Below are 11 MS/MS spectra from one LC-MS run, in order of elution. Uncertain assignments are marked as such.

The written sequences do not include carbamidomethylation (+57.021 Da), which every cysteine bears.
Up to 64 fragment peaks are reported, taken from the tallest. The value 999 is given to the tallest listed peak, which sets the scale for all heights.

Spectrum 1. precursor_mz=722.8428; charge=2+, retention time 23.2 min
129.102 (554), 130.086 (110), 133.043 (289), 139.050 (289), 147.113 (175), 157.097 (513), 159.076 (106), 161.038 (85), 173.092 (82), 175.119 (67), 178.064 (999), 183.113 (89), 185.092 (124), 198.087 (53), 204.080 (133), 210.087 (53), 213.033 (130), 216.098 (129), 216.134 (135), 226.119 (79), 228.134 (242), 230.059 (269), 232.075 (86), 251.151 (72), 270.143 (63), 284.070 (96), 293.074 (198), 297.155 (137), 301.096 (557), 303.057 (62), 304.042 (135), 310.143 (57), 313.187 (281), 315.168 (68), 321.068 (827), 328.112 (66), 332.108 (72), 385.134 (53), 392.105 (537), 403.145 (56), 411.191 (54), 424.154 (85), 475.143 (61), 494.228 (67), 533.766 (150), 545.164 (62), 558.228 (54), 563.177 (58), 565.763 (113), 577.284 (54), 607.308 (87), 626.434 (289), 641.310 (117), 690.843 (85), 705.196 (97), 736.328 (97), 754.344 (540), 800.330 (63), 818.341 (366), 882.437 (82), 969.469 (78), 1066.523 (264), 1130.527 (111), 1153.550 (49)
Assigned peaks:
| m/z | ion |
|---|---|
| 147.113 | y1 |
| 310.143 | y2 |
| 411.191 | y3 |
| 558.228 | y4 |
| 818.341 | y6 |
| 1130.527 | y9 |
| 565.763 | y9²⁺ |
| 157.097 | b2 |
| 228.134 | b3 |
| 315.168 | b4 |
| 130.086 | y1-NH3 |
| 494.228 | y4-CH4SO |
| 754.344 | y6-CH4SO |
| 800.330 | y6-H2O |
| 882.437 | y7-CH4SO |
| 969.469 | y8-CH4SO |
| 1066.523 | y9-CH4SO |
| 533.766 | y9-CH4SO²⁺ |
| 1153.550 | y10-CH4SO |
| 297.155 | b4-H2O |
| 129.102 | a2 |
| 690.843 | parent-CH4SO²⁺ |
| 198.087 | internal GAS-H2O |
| 216.098 | internal GAS |
| 313.187 | internal PSK |
Candidates:
1. VGASPSKPYM[Oxidation]TM[Dioxidation]K, 0.90
Taxon: Treponema denticola

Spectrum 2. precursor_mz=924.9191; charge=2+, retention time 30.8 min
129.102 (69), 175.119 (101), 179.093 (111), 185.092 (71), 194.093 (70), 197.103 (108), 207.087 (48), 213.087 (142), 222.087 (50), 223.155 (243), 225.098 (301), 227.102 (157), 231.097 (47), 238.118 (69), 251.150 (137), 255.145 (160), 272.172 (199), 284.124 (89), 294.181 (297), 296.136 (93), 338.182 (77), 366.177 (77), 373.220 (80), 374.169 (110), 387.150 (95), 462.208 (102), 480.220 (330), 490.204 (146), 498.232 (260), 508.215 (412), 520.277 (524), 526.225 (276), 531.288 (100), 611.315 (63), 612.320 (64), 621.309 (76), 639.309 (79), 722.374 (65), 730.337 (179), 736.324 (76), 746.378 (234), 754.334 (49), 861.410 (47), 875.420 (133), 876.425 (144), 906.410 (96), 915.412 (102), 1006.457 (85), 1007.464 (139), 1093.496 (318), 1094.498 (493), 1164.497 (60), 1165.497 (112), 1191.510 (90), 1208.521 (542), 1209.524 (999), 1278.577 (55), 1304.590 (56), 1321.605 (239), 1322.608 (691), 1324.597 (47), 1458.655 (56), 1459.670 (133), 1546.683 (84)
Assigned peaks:
| m/z | ion |
|---|---|
| 175.119 | y1 |
| 272.172 | y2 |
| 373.220 | y3 |
| 531.288 | y5 |
| 746.378 | y7 |
| 875.420 | y8 |
| 1006.457 | y9 |
| 1093.496 | y10 |
| 1208.521 | y11 |
| 1321.605 | y12 |
| 1458.655 | y13 |
| 231.097 | b2 |
| 526.225 | b5 |
| 639.309 | b6 |
| 754.334 | b7 |
| 255.145 | y2-NH3 |
| 213.087 | b2-H2O |
| 284.124 | b3-H2O |
| 508.215 | b5-H2O |
| 736.324 | b7-H2O |
| 498.232 | a5 |
| 611.315 | a6 |
| 296.136 | internal ASH |
| 338.182 | internal SHI |
| 366.177 | internal HID |
| 374.169 | internal SQGT |
| 612.320 | a6 13C |
| 876.425 | y8 13C |
| 1007.464 | y9 13C |
| 1094.498 | y10 13C |
| 1209.524 | y11 13C |
| 1322.608 | y12 13C |
| 1459.670 | y13 13C |
Candidates:
1. ETASHIDSMESQGTTPR selected as M+2, 0.99
Taxon: Treponema denticola

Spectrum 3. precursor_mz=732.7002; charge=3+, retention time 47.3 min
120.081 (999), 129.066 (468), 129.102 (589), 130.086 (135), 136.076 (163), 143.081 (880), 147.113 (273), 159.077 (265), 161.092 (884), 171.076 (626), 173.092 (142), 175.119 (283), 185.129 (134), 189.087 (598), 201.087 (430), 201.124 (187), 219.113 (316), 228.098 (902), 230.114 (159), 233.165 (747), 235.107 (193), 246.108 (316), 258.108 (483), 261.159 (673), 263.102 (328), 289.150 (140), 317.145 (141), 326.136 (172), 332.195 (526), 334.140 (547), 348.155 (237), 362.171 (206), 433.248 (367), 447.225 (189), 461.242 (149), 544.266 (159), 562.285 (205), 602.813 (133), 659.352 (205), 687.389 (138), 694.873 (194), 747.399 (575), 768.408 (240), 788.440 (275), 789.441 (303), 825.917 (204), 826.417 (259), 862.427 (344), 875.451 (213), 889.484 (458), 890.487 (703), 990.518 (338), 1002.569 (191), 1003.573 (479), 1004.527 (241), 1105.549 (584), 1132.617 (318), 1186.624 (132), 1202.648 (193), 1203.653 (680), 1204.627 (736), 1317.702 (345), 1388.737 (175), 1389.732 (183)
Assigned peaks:
| m/z | ion |
|---|---|
| 147.113 | y1 |
| 332.195 | y3 |
| 562.285 | y5 |
| 747.399 | y7 |
| 862.427 | y8 |
| 990.518 | y9 |
| 1105.549 | y10 |
| 1204.627 | y11 |
| 602.813 | y11²⁺ |
| 1317.702 | y12 |
| 659.352 | y12²⁺ |
| 1388.737 | y13 |
| 694.873 | y13²⁺ |
| 768.408 | y14²⁺ |
| 825.917 | y15²⁺ |
| 875.451 | y16²⁺ |
| 189.087 | b2 |
| 246.108 | b3 |
| 317.145 | b4 |
| 129.102 | y1-H2O |
| 130.086 | y1-NH3 |
| 171.076 | b2-H2O |
| 228.098 | b3-H2O |
| 161.092 | a2 |
| 289.150 | a4 |
| 129.066 | internal GA |
| 159.077 | internal TG |
| 173.092 | internal AE-CO |
| 185.129 | internal AL |
| 201.087 | internal AE |
| 219.113 | internal FA |
| 230.114 | internal TGA |
| 235.107 | internal DF-CO |
| 258.108 | internal GAE |
| 263.102 | internal DF |
| 334.140 | internal DFA |
| 362.171 | internal VDF |
| 447.225 | internal DFAL |
| 120.081 | immonium F |
| 826.417 | y15²⁺ 13C |
| 1389.732 | y13 13C |
Candidates:
1. STGAEVDFALVDKDGKETGQK selected as M+1, 0.99
Taxon: Treponema denticola

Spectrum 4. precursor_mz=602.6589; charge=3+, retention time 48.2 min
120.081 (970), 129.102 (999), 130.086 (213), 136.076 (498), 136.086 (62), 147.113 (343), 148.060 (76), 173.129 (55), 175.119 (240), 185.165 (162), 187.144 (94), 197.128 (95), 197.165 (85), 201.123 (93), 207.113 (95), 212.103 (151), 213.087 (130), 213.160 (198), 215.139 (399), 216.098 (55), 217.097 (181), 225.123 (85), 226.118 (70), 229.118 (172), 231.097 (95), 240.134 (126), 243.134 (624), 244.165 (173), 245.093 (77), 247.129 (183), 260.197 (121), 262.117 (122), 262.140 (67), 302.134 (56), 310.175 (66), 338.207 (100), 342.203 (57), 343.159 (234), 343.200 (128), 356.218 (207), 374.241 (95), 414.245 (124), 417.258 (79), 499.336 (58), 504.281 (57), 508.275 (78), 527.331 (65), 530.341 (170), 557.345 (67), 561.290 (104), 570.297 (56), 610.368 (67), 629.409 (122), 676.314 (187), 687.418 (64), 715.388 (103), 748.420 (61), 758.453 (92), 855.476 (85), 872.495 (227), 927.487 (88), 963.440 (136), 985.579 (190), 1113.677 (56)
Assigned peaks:
| m/z | ion |
|---|---|
| 175.119 | y1 |
| 417.258 | y3 |
| 530.341 | y4 |
| 629.409 | y5 |
| 758.453 | y6 |
| 872.495 | y7 |
| 985.579 | y8 |
| 1113.677 | y9 |
| 557.345 | y9²⁺ |
| 262.117 | b2 |
| 855.476 | y7-NH3 |
| 245.093 | b2-NH3 |
| 302.134 | internal TEA |
| 342.203 | internal EVI |
| 343.159 | internal NEV |
| 120.081 | immonium F |
Candidates:
1. FNTEAEKLNEVINKR selected as M+1, 0.99
Taxon: Treponema denticola

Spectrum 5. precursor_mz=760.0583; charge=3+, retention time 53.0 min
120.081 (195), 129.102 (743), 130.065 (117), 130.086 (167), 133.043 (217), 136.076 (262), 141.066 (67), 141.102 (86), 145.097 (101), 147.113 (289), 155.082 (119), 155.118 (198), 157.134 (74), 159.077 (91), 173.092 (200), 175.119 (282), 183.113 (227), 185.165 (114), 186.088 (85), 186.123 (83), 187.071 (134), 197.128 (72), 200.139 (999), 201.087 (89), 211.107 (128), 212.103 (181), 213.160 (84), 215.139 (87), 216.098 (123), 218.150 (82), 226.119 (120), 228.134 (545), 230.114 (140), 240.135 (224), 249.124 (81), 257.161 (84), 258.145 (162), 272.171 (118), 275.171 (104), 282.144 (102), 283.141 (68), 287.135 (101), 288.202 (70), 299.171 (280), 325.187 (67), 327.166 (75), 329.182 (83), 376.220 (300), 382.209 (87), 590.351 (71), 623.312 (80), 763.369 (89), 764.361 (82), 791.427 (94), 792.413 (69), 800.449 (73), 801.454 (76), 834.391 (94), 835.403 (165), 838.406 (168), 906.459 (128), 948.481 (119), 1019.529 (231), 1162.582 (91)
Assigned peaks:
| m/z | ion |
|---|---|
| 147.113 | y1 |
| 275.171 | y2 |
| 376.220 | y3 |
| 590.351 | y5 |
| 791.427 | y7 |
| 906.459 | y8 |
| 1019.529 | y9 |
| 228.134 | b2 |
| 299.171 | b3 |
| 129.102 | y1-H2O |
| 130.086 | y1-NH3 |
| 257.161 | y2-H2O |
| 258.145 | y2-NH3 |
| 211.107 | b2-NH3 |
| 282.144 | b3-NH3 |
| 382.209 | b4-H2O |
| 835.403 | b17-H2O²⁺ |
| 200.139 | a2 |
| 329.182 | internal NTI |
Candidates:
1. NLATATADGKDTVLN[Deamidated]SNTITQK selected as M+1, 0.50
2. NLATATADGKDTVLNSN[Deamidated]TITQK selected as M+1, 0.35
Taxon: Treponema denticola

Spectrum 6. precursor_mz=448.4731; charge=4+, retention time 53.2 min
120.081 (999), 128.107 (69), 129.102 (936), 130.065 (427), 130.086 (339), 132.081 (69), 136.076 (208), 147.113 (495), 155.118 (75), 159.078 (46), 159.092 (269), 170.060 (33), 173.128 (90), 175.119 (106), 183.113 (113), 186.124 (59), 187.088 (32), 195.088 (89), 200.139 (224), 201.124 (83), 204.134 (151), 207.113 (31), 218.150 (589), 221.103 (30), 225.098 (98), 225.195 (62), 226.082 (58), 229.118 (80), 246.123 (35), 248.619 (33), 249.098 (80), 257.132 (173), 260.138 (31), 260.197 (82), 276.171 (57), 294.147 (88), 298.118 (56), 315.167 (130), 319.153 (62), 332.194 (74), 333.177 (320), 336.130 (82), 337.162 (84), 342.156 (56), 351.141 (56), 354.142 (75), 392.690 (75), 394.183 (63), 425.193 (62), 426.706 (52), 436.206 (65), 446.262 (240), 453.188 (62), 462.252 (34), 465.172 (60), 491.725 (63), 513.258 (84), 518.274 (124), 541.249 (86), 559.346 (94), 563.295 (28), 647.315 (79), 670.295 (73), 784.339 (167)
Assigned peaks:
| m/z | ion |
|---|---|
| 147.113 | y1 |
| 204.134 | y2 |
| 332.194 | y3 |
| 518.274 | y4 |
| 647.315 | y5 |
| 392.690 | y6²⁺ |
| 436.206 | y7²⁺ |
| 276.171 | b2 |
| 462.252 | b3 |
| 563.295 | b4 |
| 129.102 | y1-H2O |
| 130.086 | y1-NH3 |
| 186.124 | y2-H2O |
| 315.167 | y3-NH3 |
| 491.725 | y8-H2O²⁺ |
| 336.130 | internal ESH-H2O |
| 354.142 | internal ESH |
| 453.188 | internal HEW |
| 120.081 | immonium F |
| 159.092 | immonium W |
Candidates:
1. FKWTNIESHEWQGK selected as M+1, 0.99
Taxon: Treponema denticola

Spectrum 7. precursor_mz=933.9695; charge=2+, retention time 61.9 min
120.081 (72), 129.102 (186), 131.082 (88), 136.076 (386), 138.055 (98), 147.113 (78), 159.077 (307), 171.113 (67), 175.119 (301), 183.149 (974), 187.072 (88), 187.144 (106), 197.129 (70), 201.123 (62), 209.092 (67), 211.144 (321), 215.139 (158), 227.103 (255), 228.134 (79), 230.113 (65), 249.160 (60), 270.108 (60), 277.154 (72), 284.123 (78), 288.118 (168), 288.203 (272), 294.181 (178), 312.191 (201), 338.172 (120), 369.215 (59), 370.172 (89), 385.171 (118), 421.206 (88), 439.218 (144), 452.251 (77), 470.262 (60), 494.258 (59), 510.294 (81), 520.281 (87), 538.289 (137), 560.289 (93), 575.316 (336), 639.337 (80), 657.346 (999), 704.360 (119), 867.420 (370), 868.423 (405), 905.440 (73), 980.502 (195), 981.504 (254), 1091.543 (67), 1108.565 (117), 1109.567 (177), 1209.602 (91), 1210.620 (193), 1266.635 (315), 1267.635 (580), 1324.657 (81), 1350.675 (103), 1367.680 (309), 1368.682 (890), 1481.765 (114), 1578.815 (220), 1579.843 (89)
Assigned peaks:
| m/z | ion |
|---|---|
| 175.119 | y1 |
| 288.203 | y2 |
| 575.316 | y5 |
| 704.360 | y6 |
| 867.420 | y7 |
| 980.502 | y8 |
| 1108.565 | y9 |
| 1209.602 | y10 |
| 1266.635 | y11 |
| 1367.680 | y12 |
| 159.077 | b2 |
| 288.118 | b3 |
| 385.171 | b4 |
| 1091.543 | y9-NH3 |
| 270.108 | b3-H2O |
| 131.082 | a2 |
| 284.123 | internal GEP |
| 294.181 | internal PIT-H2O |
| 312.191 | internal PIT |
| 369.215 | internal PITG |
| 470.262 | internal PITGT |
| 136.076 | immonium Y |
| 868.423 | y7 13C |
| 981.504 | y8 13C |
| 1109.567 | y9 13C |
| 1267.635 | y11 13C |
| 1368.682 | y12 13C |
Candidates:
1. TGEPITGTQIYEGTELR selected as M+2, 0.99
Taxon: Treponema denticola

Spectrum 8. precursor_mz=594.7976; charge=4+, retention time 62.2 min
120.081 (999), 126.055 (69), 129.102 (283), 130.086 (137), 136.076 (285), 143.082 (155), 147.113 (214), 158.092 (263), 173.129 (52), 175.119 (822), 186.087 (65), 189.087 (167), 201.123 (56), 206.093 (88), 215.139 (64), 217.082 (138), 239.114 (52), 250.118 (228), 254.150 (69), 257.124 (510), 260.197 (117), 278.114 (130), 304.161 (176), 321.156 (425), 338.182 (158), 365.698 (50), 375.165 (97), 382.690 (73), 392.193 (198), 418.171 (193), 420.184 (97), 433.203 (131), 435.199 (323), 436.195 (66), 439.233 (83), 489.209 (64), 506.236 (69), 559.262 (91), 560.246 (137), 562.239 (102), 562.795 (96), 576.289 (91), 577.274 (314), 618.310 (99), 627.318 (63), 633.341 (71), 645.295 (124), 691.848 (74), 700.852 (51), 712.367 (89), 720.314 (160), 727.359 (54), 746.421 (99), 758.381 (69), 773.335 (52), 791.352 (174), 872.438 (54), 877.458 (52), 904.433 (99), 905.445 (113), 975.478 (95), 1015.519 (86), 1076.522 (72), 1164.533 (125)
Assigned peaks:
| m/z | ion |
|---|---|
| 175.119 | y1 |
| 304.161 | y2 |
| 433.203 | y3 |
| 562.239 | y4 |
| 720.314 | y6 |
| 791.352 | y7 |
| 904.433 | y8 |
| 975.478 | y9 |
| 1076.522 | y10 |
| 645.295 | b5 |
| 905.445 | b7 |
| 700.852 | b12²⁺ |
| 158.092 | y1-NH3 |
| 773.335 | y7-H2O |
| 250.118 | b4-NH3²⁺ |
| 691.848 | b12-H2O²⁺ |
| 727.359 | b13-H2O²⁺ |
| 877.458 | a7 |
| 758.381 | internal PDREFL |
| 120.081 | immonium F |
Candidates:
1. FPDREFLISGHTALAGTEEER selected as M+1, 0.98
Taxon: Treponema denticola

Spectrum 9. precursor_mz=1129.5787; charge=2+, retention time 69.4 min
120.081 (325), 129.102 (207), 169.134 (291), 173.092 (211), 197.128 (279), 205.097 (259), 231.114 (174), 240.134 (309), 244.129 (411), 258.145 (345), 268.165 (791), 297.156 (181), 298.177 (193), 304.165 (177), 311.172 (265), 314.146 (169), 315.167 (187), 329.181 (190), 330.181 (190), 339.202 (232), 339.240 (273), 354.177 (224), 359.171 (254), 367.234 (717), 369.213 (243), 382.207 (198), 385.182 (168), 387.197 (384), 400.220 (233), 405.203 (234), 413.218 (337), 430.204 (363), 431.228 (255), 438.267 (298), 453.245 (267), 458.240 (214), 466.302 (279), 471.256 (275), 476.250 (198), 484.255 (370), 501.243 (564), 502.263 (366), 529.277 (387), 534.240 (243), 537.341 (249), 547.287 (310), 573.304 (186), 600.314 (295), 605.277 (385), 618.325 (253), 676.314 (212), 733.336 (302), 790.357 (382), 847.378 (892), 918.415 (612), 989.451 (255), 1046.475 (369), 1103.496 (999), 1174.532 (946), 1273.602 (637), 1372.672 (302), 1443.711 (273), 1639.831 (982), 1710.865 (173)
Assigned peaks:
| m/z | ion |
|---|---|
| 534.240 | y4 |
| 605.277 | y5 |
| 676.314 | y6 |
| 733.336 | y7 |
| 790.357 | y8 |
| 847.378 | y9 |
| 918.415 | y10 |
| 989.451 | y11 |
| 1046.475 | y12 |
| 1103.496 | y13 |
| 1174.532 | y14 |
| 1273.602 | y15 |
| 1372.672 | y16 |
| 1443.711 | y17 |
| 1639.831 | y19 |
| 1710.865 | y20 |
| 205.097 | b2 |
| 304.165 | b3 |
| 476.250 | b5 |
| 547.287 | b6 |
| 618.325 | b7 |
| 129.102 | y1-H2O |
| 258.145 | y2-H2O |
| 458.240 | b5-H2O |
| 529.277 | b6-H2O |
| 600.314 | b7-H2O |
| 169.134 | internal PV-CO |
| 173.092 | internal TA |
| 197.128 | internal PV |
| 240.134 | internal AAP |
| 244.129 | internal TAA |
| 268.165 | internal APV |
| 311.172 | internal AAAP |
| 315.167 | internal TAAA |
| 329.181 | internal GVTA |
| 339.202 | internal AAPV |
| 367.234 | internal PVAV |
| 466.302 | internal PVAVV |
| 537.341 | internal PVAVVA |
| 120.081 | immonium F |
Candidates:
1. FGVTAAAPVAVVAGGAAGGGAAEEEK selected as M+1, 0.99
Taxon: Treponema denticola

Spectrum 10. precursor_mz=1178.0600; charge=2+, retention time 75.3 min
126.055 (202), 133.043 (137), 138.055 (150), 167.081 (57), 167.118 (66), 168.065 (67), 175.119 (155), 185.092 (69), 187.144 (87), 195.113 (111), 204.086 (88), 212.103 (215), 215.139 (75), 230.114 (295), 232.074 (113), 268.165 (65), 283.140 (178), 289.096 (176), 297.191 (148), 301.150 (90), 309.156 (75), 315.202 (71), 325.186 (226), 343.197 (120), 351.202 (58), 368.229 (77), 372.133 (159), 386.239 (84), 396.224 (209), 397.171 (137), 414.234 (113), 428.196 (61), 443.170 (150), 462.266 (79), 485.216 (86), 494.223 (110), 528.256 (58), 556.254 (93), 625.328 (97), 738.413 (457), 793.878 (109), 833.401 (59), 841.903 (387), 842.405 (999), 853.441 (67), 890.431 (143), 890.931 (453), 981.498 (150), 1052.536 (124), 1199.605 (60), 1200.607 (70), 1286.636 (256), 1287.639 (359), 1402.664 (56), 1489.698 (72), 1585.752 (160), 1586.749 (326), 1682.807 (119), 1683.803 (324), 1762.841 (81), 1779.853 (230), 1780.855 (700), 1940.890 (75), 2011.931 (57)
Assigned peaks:
| m/z | ion |
|---|---|
| 175.119 | y1 |
| 462.266 | y4 |
| 625.328 | y5 |
| 738.413 | y6 |
| 853.441 | y7 |
| 981.498 | y9 |
| 1052.536 | y10 |
| 1199.605 | y11 |
| 1286.636 | y12 |
| 1585.752 | y15 |
| 1682.807 | y16 |
| 841.903 | y16²⁺ |
| 1779.853 | y17 |
| 890.431 | y17²⁺ |
| 230.114 | b3 |
| 343.197 | b4 |
| 414.234 | b5 |
| 1762.841 | y17-NH3 |
| 212.103 | b3-H2O |
| 325.186 | b4-H2O |
| 396.224 | b5-H2O |
| 556.254 | b6-H2O |
| 315.202 | a4 |
| 386.239 | a5 |
| 397.171 | internal PPSD |
| 494.223 | internal PPPSD |
| 133.043 | immonium C(cam) |
| 842.405 | y16²⁺ 13C |
| 890.931 | y17²⁺ 13C |
| 1200.607 | y11 13C |
| 1287.639 | y12 13C |
| 1586.749 | y15 13C |
| 1683.803 | y16 13C |
| 1780.855 | y17 13C |
Candidates:
1. GATIACPPPSDSFAGADIYSSLR selected as M+2, 0.99
Taxon: Treponema denticola

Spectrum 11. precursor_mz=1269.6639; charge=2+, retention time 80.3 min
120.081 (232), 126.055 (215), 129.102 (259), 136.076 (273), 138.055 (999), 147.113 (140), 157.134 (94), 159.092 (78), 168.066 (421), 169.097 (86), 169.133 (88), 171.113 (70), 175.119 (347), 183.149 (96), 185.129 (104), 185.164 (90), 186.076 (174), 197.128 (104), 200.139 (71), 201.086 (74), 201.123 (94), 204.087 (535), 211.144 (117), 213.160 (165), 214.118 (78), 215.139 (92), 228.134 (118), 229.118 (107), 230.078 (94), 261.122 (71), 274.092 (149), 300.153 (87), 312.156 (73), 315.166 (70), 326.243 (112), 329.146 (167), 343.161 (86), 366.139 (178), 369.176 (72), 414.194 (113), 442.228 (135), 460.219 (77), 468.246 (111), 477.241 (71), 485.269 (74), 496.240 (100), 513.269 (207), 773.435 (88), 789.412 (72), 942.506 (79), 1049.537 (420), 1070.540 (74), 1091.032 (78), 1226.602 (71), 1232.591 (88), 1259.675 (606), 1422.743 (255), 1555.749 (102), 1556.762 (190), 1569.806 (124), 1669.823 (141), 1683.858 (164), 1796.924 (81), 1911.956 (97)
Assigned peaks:
| m/z | ion |
|---|---|
| 175.119 | y1 |
| 477.241 | y4 |
| 789.412 | y7 |
| 1049.537 | y9 |
| 1259.675 | y11 |
| 1422.743 | y12 |
| 1569.806 | y13 |
| 1683.858 | y14 |
| 1796.924 | y15 |
| 1911.956 | y16 |
| 185.129 | b2 |
| 300.153 | b3 |
| 414.194 | b4 |
| 513.269 | b5 |
| 460.219 | y4-NH3 |
| 496.240 | b5-NH3 |
| 157.134 | a2 |
| 485.269 | a5 |
| 329.146 | internal DNV |
| 343.161 | internal LDN |
| 442.228 | internal LDNV |
| 120.081 | immonium F |
| 136.076 | immonium Y |
Candidates:
1. ALDNVIDLNFYPIPYAQITNSR selected as M+1, 0.90
Taxon: Treponema denticola

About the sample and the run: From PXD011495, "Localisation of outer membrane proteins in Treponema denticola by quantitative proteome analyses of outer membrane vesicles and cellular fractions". Species of origin: Treponema denticola ATCC 35405. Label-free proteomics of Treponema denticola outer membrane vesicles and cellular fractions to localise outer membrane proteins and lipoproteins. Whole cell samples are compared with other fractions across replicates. Conditions of this sample: strain: ATCC 35405. Enzyme used for proteolysis: trypsin. Measurements were performed with Q Exactive as the instrument.